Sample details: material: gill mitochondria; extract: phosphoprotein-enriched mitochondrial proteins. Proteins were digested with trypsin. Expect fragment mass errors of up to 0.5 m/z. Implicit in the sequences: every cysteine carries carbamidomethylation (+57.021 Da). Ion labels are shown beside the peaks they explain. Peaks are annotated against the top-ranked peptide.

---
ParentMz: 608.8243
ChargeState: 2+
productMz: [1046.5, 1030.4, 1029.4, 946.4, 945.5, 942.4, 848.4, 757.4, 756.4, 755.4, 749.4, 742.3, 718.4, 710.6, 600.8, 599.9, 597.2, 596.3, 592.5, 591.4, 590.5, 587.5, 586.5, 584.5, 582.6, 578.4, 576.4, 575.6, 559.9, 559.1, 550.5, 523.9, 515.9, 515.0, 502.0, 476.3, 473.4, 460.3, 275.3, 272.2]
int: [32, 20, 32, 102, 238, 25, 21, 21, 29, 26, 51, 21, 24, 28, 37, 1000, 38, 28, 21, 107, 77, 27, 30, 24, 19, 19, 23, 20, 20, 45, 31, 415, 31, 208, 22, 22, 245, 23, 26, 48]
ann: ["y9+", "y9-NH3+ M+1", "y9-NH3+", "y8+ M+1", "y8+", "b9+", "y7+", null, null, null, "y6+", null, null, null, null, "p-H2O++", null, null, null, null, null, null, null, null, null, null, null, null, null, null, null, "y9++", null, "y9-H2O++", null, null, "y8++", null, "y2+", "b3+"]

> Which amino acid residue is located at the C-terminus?
K = lysine.

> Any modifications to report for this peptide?
No modifications to list.

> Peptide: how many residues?
11 residues long.

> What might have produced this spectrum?
VATPVSEEEKK
Match confidence: 0.99